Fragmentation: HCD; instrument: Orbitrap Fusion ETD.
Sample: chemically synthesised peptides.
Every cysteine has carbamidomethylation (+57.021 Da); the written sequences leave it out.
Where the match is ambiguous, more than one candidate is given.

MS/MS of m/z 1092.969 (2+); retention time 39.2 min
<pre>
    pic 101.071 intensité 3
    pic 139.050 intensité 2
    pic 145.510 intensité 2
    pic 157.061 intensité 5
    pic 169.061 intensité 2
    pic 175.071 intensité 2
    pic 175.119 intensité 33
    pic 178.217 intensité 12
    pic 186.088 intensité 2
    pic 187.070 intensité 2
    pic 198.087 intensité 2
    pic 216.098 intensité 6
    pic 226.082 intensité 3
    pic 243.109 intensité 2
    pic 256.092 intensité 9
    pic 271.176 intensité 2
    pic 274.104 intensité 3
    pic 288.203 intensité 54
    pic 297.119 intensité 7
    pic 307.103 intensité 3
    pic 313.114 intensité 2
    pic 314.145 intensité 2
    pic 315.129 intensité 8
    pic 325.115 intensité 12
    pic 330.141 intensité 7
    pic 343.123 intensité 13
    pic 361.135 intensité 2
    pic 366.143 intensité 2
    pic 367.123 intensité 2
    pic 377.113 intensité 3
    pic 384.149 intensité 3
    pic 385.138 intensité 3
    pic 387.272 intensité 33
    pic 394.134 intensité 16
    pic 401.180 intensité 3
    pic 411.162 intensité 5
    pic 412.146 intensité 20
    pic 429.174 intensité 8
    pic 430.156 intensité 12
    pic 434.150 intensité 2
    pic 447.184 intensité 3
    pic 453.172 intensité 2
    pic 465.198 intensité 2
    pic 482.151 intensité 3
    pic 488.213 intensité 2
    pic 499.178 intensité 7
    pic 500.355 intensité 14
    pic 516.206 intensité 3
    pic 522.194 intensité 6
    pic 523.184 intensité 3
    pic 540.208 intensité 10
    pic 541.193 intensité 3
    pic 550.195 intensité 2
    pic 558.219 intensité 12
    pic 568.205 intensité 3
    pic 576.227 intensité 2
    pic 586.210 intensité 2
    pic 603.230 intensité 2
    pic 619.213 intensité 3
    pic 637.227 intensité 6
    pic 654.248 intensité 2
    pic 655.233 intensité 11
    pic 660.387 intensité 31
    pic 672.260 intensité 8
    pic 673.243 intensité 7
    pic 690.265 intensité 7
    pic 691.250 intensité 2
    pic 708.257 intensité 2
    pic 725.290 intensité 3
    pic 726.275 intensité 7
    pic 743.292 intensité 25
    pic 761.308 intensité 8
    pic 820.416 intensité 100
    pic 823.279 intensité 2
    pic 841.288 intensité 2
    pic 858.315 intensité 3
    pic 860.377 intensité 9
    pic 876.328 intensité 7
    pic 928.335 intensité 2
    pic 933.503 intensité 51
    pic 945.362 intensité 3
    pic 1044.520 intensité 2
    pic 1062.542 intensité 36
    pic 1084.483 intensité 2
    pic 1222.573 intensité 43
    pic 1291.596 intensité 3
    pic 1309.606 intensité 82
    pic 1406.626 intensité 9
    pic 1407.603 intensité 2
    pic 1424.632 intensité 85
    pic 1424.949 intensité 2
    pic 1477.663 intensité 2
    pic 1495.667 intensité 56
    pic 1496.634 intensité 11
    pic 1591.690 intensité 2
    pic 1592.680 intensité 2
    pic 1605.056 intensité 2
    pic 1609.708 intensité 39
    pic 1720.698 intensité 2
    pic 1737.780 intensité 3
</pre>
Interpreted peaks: 101.071 -> Imm-Q, 157.061 -> internal SS-H2O, 169.061 -> b2-H2O+, 175.071 -> internal SS, 175.119 -> y1+, 186.088 -> internal NA, 187.070 -> b2+, 198.087 -> internal SQ-H2O, 216.098 -> internal SQ, 243.109 -> internal QN, 256.092 -> b3-H2O+, 271.176 -> y2-NH3+, 274.104 -> b3+, 288.203 -> y2+, 314.145 -> internal QNA, 330.141 -> internal SQN, 343.123 -> b4-H2O+, 361.135 -> b4+, 377.113 -> internal SCE, 387.272 -> y3+, 401.180 -> internal SQNA, 429.174 -> internal QNAD, 430.156 -> b5-H2O+, 434.150 -> internal ICC, 500.355 -> y4+, 558.219 -> b6-H2O+, 576.227 -> b6+, 660.387 -> y5+, 672.260 -> b7-H2O+, 673.243 -> b7-NH3+, 690.265 -> b7+, 743.292 -> b8-H2O+, 761.308 -> b8+, 820.416 -> y6+, 858.315 -> b9-H2O+, 860.377 -> y14-H2O++, 876.328 -> b9+, 933.503 -> y7+, 945.362 -> b10-H2O+, 1062.542 -> y8+, 1222.573 -> y9+, 1291.596 -> y10-H2O+, 1309.606 -> y10+, 1406.626 -> y11-H2O+, 1407.603 -> y11-NH3+, 1424.632 -> y11+, 1477.663 -> y12-H2O+, 1495.667 -> y12+, 1591.690 -> y13-H2O+, 1592.680 -> y13-NH3+, 1609.708 -> y13+, 1737.780 -> y14+
Suggested sequence: EGSSSQNADSCEICCLVLR, 0.99
Modified residues: only the fixed ones
Chemical formula: C84H141N27O35S3
Monoisotopic mass: 2183.9246 Da
Bond coverage: 17 of 18
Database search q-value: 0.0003
Residues whose order the peaks leave open: E1-G2